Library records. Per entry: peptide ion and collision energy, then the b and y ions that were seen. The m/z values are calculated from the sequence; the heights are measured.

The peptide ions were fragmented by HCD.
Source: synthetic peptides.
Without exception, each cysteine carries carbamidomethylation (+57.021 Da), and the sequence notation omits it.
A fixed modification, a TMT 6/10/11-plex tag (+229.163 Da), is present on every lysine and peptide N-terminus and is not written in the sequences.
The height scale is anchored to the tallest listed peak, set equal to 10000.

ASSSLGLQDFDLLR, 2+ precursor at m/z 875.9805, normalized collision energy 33
1463.758 : 800 (b12)
1450.754 : 2400 (y13)
1363.722 : 1200 (y12)
1350.674 : 4399 (b11)
1276.690 : 1000 (y11)
1235.647 : 600 (b10)
1189.658 : 1000 (y10)
1088.578 : 5698 (b9)
1076.573 : 2600 (y9)
1019.552 : 600 (y8)
973.552 : 1500 (b8)
906.468 : 900 (y7)
845.493 : 3301 (b7)
778.409 : 900 (y6)
732.409 : 3201 (b6)
675.387 : 3000 (b5)
663.382 : 8999 (y5)
562.303 : 3201 (b4)
516.314 : 800 (y4)
475.271 : 1899 (b3)
401.287 : 10000 (y3)
388.239 : 1600 (b2)
301.207 : 3899 (b1)
288.203 : 700 (y2)
175.119 : 5000 (y1)

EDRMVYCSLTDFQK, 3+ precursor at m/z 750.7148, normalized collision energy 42
1599.734 : 400 (b11)
1023.513 : 400 (b6)
980.561 : 300 (y6)
867.477 : 1600 (y5)
860.450 : 500 (b5)
800.371 : 2000 (b11^2)
766.430 : 1700 (y4)
761.381 : 300 (b4)
742.857 : 400 (b10^2)
692.334 : 700 (b9^2)
651.403 : 3999 (y3)
635.792 : 1801 (b8^2)
630.341 : 700 (b3)
614.316 : 600 (y8^2)
592.276 : 1500 (b7^2)
512.260 : 900 (b6^2)
504.334 : 3799 (y2)
474.240 : 3000 (b2)
430.729 : 1100 (b5^2)
381.194 : 1000 (b4^2)
376.276 : 10000 (y1)
359.213 : 1500 (b1)
315.674 : 2800 (b3^2)

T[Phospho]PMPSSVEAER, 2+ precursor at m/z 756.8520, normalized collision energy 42
1102.520 : 7402 (y10)
1005.467 : 1600 (y9)
874.427 : 9600 (y8)
777.374 : 1200 (y7)
690.342 : 1100 (y6)
639.277 : 1000 (b3)
603.310 : 900 (y5)
504.241 : 1000 (y4)
437.717 : 400 (y8^2)
411.184 : 3899 (b1)
375.199 : 4399 (y3)
304.162 : 800 (y2)
175.119 : 10000 (y1)

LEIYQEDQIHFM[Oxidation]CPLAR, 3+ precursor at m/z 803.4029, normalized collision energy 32
1361.715 : 2900 (b9)
1248.631 : 5200 (b8)
1120.572 : 6299 (b7)
1047.486 : 3201 (y8)
1005.545 : 2500 (b6)
912.414 : 2200 (y14^2)
910.427 : 3999 (y7)
896.943 : 700 (b12^2)
876.503 : 5200 (b5)
823.425 : 1000 (b11^2)
763.359 : 2500 (y6)
749.891 : 3201 (b10^2)
748.444 : 7598 (b4)
702.332 : 500 (y11^2)
616.324 : 3101 (y5)
585.381 : 10000 (b3)
580.789 : 300 (y9^2)
524.247 : 3799 (y8^2)
472.297 : 4800 (b2)
456.293 : 2900 (y4)
343.254 : 5698 (b1)
246.156 : 800 (y2)
175.119 : 5298 (y1)

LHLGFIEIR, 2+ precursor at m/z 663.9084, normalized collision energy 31
1152.698 : 1200 (b8)
1039.614 : 10000 (b7)
984.562 : 7202 (y8)
910.571 : 1000 (b6)
847.504 : 2600 (y7)
797.487 : 1000 (b5)
734.420 : 2400 (y6)
593.397 : 1200 (b3)
520.311 : 5098 (b7^2)
492.785 : 1000 (y8^2)
480.313 : 2900 (b2)
399.247 : 900 (b5^2)
343.254 : 6602 (b1)
288.203 : 9902 (y2)
175.119 : 3799 (y1)

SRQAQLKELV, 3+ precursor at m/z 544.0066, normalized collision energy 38
1157.709 : 1176 (y8)
1029.651 : 1764 (y7)
958.613 : 2353 (y6)
913.542 : 2940 (b6)
830.555 : 7057 (y5)
800.458 : 3528 (b5)
756.967 : 1176 (b9^2)
717.471 : 9411 (y4)
700.425 : 4117 (b8^2)
672.399 : 1764 (b4)
657.409 : 1176 (y9^2)
635.903 : 2940 (b7^2)
473.303 : 10000 (b2)
457.274 : 2940 (b6^2)
400.732 : 10000 (b5^2)
336.703 : 5879 (b4^2)
317.202 : 1176 (b1)
301.185 : 4117 (b3^2)
237.155 : 7057 (b2^2)
231.170 : 5879 (y2)
118.086 : 3528 (y1)

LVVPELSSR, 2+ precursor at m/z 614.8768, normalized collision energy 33
1054.635 : 900 (b8)
967.603 : 1300 (b7)
886.499 : 7402 (y8)
880.570 : 1899 (b6)
787.431 : 3999 (y7)
767.486 : 6602 (b5)
688.362 : 6699 (y6)
591.310 : 100 (y5)
541.391 : 10000 (b3)
462.267 : 5498 (y4)
442.323 : 5698 (b2)
349.183 : 400 (y3)
343.254 : 6099 (b1)
262.151 : 400 (y2)
175.119 : 2800 (y1)